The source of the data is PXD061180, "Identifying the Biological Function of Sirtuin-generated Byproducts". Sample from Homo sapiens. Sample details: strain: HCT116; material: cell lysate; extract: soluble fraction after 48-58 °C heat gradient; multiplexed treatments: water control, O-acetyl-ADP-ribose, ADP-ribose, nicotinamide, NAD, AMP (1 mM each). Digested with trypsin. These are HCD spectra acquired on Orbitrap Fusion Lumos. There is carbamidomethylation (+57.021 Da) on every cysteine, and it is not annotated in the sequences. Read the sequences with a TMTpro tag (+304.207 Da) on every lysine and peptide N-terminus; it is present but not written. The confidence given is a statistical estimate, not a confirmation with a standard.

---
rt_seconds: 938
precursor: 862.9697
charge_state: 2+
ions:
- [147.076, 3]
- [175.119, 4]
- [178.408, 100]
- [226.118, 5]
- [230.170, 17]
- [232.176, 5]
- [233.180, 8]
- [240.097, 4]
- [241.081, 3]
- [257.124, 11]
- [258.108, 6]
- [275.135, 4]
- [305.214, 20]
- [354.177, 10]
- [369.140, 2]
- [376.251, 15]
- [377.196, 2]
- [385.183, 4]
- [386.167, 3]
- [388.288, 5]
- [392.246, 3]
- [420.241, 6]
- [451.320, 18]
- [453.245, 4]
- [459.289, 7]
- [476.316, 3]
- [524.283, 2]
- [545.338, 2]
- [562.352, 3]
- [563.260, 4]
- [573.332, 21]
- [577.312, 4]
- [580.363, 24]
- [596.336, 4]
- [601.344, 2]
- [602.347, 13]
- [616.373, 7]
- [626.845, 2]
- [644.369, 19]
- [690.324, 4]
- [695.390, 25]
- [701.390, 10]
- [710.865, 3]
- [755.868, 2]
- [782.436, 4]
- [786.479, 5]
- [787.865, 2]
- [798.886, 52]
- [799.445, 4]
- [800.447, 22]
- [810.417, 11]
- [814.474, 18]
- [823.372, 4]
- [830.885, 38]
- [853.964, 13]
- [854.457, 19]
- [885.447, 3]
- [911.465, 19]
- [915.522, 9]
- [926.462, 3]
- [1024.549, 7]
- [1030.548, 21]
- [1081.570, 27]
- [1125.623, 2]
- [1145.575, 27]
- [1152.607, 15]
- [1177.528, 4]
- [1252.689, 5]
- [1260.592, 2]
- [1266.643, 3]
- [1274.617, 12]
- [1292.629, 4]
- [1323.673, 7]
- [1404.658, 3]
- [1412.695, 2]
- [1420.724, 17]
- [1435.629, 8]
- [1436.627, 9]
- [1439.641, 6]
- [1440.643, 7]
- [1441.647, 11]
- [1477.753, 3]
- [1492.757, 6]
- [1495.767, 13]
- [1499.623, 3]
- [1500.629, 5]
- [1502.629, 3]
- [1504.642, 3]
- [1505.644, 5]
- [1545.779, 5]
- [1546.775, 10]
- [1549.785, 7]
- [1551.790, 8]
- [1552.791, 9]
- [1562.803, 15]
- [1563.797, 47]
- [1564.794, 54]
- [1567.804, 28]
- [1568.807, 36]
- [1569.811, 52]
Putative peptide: PGNAGLTDDEK 0.99
Modifications: only the fixed ones; Matched intensity: 32%; Bond coverage: 10 of 10; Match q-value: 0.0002; Protein: Enolase-phosphatase E1 (ENOPH1, Q9UHY7); Protein's organism: Homo sapiens; Order not shown by the fragments: none
Fragment assignments: 305.214 intact tag; 451.320 y1; 459.289 b2; 545.338 a3; 562.352 y2-H2O; 573.332 b3; 580.363 y2; 616.373 a4; 644.369 b4; 695.390 y3; 701.390 b5; 786.479 a6; 810.417 y4; 814.474 b6; 853.964 parent-H2O++; 854.457 parent-NH3++; 911.465 y5; 915.522 b7; 1024.549 y6; 1030.548 b8; 1081.570 y7; 1145.575 b9; 1152.607 y8; 1266.643 y9; 1274.617 b10; 1323.673 y10